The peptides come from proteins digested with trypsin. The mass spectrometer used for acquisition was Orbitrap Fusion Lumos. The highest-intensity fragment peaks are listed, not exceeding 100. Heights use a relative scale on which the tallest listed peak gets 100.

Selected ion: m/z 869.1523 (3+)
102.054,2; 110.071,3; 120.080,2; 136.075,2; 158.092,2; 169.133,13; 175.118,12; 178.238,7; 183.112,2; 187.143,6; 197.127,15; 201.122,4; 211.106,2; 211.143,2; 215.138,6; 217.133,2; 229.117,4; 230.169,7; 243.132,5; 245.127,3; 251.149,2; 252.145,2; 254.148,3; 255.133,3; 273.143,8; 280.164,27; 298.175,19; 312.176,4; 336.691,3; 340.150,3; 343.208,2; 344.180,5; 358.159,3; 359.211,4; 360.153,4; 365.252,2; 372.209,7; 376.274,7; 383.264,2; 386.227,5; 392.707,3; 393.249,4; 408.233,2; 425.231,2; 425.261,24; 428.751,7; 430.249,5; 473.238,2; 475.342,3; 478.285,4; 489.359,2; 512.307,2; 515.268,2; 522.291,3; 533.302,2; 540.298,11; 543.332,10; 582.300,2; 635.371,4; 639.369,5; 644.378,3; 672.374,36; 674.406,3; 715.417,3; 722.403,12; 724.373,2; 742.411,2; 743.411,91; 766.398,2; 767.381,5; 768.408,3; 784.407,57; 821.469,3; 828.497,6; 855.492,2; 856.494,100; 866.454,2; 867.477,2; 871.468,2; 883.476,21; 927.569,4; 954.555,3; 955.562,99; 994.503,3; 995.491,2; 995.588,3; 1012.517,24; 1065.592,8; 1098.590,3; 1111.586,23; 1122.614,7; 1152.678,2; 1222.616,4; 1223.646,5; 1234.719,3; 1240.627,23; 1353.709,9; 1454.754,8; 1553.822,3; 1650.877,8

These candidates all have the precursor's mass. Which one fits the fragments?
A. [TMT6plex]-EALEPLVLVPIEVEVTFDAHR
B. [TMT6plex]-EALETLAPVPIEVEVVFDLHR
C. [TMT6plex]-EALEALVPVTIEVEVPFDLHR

[TMT6plex]-EALEALVPVTIEVEVPFDLHR (C).

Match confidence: 0.99
Peak labels:
y(1) 175.118
y(2) 312.176
y(3) 425.261
y(5)++ 344.180
y(6) 784.407
y(6)++ 392.707
y(7) 883.476
y(8) 1012.517
y(9) 1111.586
y(10) 1240.627
y(11) 1353.709
y(12) 1454.754
y(13) 1553.822
y(14) 1650.877
b(1) 359.211
b(2) 430.249
b(3) 543.332
b(4) 672.374
b(5) 743.411
b(6) 856.494
b(7) 955.562
y(1)-NH3 158.092
y(3)-NH3 408.233
y(6)-H2O 766.398
y(6)-NH3 767.381
y(7)-NH3 866.454
y(8)-H2O 994.503
y(8)-NH3 995.491
y(10)-H2O 1222.616
y(13)-H2O++ 768.408
b(10)-H2O 1234.719
a(4) 644.378
a(5) 715.417
a(6) 828.497
a(7) 927.569
internal VP-CO 169.133
internal VT-H2O 183.112
internal TI-CO 187.143
internal VP 197.127
internal VT 201.122
internal EV-H2O 211.106
internal TI 215.138
internal PF-CO 217.133
internal EV 229.117
internal LE 243.132
internal PF 245.127
internal LH 251.149
internal PVT-H2O 280.164
internal PVT 298.175
internal EVE-H2O 340.150
internal EVE 358.159
internal PFD 360.153
internal EVPF 473.238
internal PVTIE 540.298
internal PVTIEV 639.369
imm. E 102.054
imm. H 110.071
imm. F 120.080
intact tag 230.169